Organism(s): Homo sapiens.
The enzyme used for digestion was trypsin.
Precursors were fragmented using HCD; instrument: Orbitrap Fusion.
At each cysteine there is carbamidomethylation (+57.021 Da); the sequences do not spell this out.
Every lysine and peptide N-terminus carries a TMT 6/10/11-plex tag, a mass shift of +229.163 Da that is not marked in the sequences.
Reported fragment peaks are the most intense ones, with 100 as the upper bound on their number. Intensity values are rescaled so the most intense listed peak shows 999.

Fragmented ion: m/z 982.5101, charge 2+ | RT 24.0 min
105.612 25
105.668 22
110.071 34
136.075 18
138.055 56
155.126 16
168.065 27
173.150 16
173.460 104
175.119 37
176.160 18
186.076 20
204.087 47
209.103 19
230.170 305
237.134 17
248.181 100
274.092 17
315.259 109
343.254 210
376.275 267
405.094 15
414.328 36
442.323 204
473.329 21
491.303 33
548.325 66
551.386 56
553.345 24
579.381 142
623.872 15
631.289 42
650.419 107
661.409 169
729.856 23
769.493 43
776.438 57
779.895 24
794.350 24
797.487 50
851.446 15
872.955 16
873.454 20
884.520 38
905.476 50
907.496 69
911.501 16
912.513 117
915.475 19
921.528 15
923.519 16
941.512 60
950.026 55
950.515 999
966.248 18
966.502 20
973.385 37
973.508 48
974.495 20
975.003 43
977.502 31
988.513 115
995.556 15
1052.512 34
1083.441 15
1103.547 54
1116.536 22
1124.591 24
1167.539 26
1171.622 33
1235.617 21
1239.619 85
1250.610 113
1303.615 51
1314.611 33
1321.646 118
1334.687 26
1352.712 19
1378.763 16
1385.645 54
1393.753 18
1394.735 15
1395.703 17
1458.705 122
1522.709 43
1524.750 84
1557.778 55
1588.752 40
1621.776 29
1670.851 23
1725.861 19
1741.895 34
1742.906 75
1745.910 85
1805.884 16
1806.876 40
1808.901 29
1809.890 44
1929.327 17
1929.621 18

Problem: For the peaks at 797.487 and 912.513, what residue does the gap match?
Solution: Gap of 115.026 observed, consistent with residue mass 115.027 for aspartate (D).

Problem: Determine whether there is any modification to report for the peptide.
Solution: Yes. On the peptide: oxidation on M7.

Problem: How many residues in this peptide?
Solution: Length: 13 residues.

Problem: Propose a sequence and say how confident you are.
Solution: IVHAFDM[Oxidation]EDLGDK
Posterior probability: 0.99

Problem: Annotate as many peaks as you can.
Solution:
110.071	imm H
230.170	cleaved tag
315.259	a1+
343.254	b1+
376.275	y1+
414.328	a2+
442.323	b2+
491.303	y2+
548.325	y3+
551.386	a3+
579.381	b3+
650.419	b4+
661.409	y4+
769.493	a5+
776.438	y5+
797.487	b5+
884.520	a6+
905.476	y6+
912.513	b6+
950.515	parent-CH4SO++
973.508	parent-H2O++
988.513	y7-CH4SO+
995.556	b7-CH4SO+
1052.512	y7+
1103.547	y8-CH4SO+
1124.591	b8-CH4SO+
1167.539	y8+
1239.619	b9-CH4SO+
1250.610	y9-CH4SO+
1303.615	b9+
1314.611	y9+
1321.646	y10-CH4SO+
1352.712	b10-CH4SO+
1385.645	y10+
1458.705	y11-CH4SO+
1522.709	y11+
1524.750	b12-CH4SO+
1557.778	y12-CH4SO+
1588.752	b12+
1621.776	y12+